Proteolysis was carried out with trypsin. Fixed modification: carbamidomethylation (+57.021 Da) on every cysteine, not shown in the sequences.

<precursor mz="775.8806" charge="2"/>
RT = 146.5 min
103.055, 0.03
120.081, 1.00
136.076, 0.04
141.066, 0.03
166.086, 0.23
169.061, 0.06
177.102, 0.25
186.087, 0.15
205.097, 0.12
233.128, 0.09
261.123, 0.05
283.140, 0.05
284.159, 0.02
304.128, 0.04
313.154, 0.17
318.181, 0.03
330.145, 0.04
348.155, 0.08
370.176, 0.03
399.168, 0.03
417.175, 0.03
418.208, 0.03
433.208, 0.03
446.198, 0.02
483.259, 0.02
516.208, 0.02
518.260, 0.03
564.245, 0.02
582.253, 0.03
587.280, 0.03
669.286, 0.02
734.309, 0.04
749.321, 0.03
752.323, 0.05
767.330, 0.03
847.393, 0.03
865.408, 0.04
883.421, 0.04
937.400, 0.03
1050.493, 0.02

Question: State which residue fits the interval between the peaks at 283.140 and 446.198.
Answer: A gap of 163.058 fits tyrosine (Y), residue mass 163.063.

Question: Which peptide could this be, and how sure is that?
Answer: ANPYSSFSTLLGFF
Assignment confidence: 99%

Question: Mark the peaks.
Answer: immonium F 120.081; immonium Y 136.076; y1 166.086; b2-NH3 169.061; internal GF-CO 177.102; b2 186.087; internal GF 205.097; internal PY-CO 233.128; internal PY 261.123; b3 283.140; y2 313.154; internal LGF 318.181; internal PYS-H2O 330.145; internal PYS 348.155; y3 370.176; a4 418.208; b4 446.198; y4 483.259; b5-NH3 516.208; internal PYSSF 582.253; internal PYSSFS 669.286; b7-H2O 749.321; b7 767.330; b9-H2O 937.400; b10-H2O 1050.493

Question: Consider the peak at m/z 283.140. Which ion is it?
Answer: Ion: b3. m/z: 283.140. Corresponds to the first 3 residues (ANP), charge 1+.